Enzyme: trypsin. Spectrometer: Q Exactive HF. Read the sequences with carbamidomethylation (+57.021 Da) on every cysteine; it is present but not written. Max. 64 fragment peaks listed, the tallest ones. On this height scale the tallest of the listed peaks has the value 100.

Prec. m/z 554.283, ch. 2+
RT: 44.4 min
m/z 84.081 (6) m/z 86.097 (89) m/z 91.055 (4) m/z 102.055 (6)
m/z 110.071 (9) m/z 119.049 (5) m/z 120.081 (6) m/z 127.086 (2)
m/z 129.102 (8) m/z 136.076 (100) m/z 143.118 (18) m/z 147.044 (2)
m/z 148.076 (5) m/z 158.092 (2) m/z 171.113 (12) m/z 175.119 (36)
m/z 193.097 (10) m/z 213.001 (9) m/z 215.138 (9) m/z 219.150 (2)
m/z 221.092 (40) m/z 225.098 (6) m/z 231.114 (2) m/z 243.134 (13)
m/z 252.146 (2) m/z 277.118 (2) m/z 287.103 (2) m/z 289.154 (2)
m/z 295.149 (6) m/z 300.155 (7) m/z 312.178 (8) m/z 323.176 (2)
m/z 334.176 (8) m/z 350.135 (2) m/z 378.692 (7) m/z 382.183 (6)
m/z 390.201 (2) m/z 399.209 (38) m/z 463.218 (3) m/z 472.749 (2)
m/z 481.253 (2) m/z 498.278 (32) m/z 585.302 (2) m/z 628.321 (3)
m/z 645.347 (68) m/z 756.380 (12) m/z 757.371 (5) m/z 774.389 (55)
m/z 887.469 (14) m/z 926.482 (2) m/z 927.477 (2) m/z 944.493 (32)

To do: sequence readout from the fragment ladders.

Precursor m/z 554.283, charge 2+, neutral mass 1106.551 Da.

The y-ion series, read from the C-terminus, with a start of 19.018 (water plus a proton):
y1 175.119: +156.101 = R
y2 312.178: +137.059 = H
y3 399.209: +87.031 = S
y4 498.278: +99.069 = V
y5 645.347: +147.069 = F
y6 774.389: +129.042 = E
y7 887.469: +113.080 = L/I
y8 944.493: +57.024 = G
Difference between MH+ and the last y ion: 163.07 = Y

b ladder from the N-terminus, baseline proton = 1.007:
b2 221.092: +220.085 = a mass that would fit G + Y
b3 334.176: +113.084 = L/I
b4 463.218: +129.042 = E

Result: YGLEFVSHR, 1106.551 Da (calculated). Caveat: nothing in these steps tells L from I.

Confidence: 99%
Fragment assignments: 136.08 [Imm-Y], 86.10 [Imm-L/I], 645.35 [y5], 774.39 [y6], 221.09 [b2], 399.21 [y3], 175.12 [y1], 498.28 [y4], 944.49 [y8], 143.12 [GL-CO internal], 887.47 [y7], 243.13 [LE internal], 171.11 [GL internal], 756.38 [y6-H2O], 193.10 [a2], 215.14 [LE-CO internal], 110.07 [Imm-H], 312.18 [y2], 334.18 [b3], 378.69 [y6-H2O^2], 300.16 [GLE internal], 382.18 [y3-NH3], 295.15 [y2-NH3], 225.10 [SH internal], 102.06 [Imm-E], 120.08 [Imm-F], 628.32 [y5-NH3], 463.22 [b4], 158.09 [y1-NH3], 926.48 [y8-H2O], 481.25 [y4-NH3], 390.20 [LEF internal], 472.75 [y8^2], 277.12 [EF internal], 323.18 [y5^2]